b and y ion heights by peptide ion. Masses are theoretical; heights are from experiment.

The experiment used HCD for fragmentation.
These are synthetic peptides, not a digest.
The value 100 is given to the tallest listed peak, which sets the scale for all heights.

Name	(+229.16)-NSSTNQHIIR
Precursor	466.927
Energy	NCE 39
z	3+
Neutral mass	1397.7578
[175.119:89] y1
[269.677:22] y4^2+
[288.203:62] y2
[344.213:27] b1
[401.287:100] y3
[431.245:35] b2
[518.277:52] b3
[538.346:63] y4
[619.325:37] b4
[666.405:16] y5
[733.368:35] b5
[861.426:23] b6

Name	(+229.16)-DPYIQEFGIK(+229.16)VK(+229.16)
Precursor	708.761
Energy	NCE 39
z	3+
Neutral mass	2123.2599
[345.197:100] b1
[376.276:50] y1
[416.805:9] y3^2+
[442.250:8] b2
[473.347:4] y4^2+
[475.344:20] y2
[501.857:11] y5^2+
[575.392:16] y6^2+
[605.313:29] b3
[639.913:7] y7^2+
[703.942:11] y8^2+
[718.397:18] b4
[760.484:8] y9^2+
[825.469:10] b10^2+
[832.602:13] y3
[842.016:5] y10^2+
[846.456:8] b5
[890.542:34] y11^2+
[975.498:17] b6
[1002.708:10] y5
[1149.776:8] y6
[1278.819:5] y7

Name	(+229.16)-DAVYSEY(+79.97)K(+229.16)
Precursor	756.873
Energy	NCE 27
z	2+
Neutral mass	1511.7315
[345.197:67] b1
[376.276:16] y1
[416.234:49] b2
[515.303:100] b3
[619.305:30] y2
[678.366:49] b4
[765.398:11] b5
[835.380:69] y4
[894.441:23] b6
[998.443:67] y5
[1097.512:27] y6
[1137.470:6] b7
[1168.549:32] y7

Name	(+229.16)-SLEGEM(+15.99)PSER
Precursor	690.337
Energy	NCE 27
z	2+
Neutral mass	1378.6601
[175.119:100] y1
[304.162:6] y2
[317.202:34] b1
[430.286:30] b2
[488.246:30] y4
[559.329:68] b3
[616.350:6] b4
[635.282:58] y5
[745.393:77] b5
[821.346:30] y7
[892.428:44] b6
[950.388:9] y8
[1063.472:9] y9
[1205.556:18] b9

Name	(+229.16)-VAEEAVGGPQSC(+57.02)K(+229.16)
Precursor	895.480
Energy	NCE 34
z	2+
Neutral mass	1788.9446
[329.239:72] b1
[376.276:35] y1
[400.276:36] b2
[529.318:48] b3
[536.306:25] y2
[623.338:32] y3
[658.361:64] b4
[729.398:84] b5
[751.397:3] y4
[828.466:68] b6
[848.450:42] y5
[885.488:30] b7
[905.471:40] y6
[942.509:25] b8
[962.493:100] y7
[1061.561:31] y8
[1132.598:24] y9
[1167.621:6] b10
[1254.653:3] b11
[1261.641:16] y10
[1390.683:10] y11
[1414.683:3] b12
[1461.720:19] y12

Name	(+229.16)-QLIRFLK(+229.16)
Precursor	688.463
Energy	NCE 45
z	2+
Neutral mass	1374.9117
[358.229:100] b1
[370.753:8] b4^2+
[376.276:85] y1
[471.313:93] b2
[489.360:22] y2
[584.397:46] b3
[636.428:22] y3
[740.498:14] b4
[905.613:8] y5
[1000.651:9] b6

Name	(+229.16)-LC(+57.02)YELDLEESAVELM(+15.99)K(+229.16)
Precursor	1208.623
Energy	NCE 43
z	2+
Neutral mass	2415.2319
[343.254:100] b1
[376.276:67] y1
[503.285:97] b2
[523.311:6] y2
[636.395:4] y3
[666.348:37] b3
[795.391:88] b4
[908.475:23] b5
[1023.502:93] b6
[1136.586:15] b7
[1265.629:12] b8
[1394.671:7] b9

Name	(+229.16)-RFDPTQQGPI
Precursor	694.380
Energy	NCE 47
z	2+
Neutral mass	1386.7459
[132.102:3] y1
[229.155:100] y2
[286.176:9] y3
[386.271:37] b1
[423.737:7] b5^2+
[487.766:7] b6^2+
[533.340:13] b2
[648.367:96] b3
[846.467:7] b5
[974.526:6] b6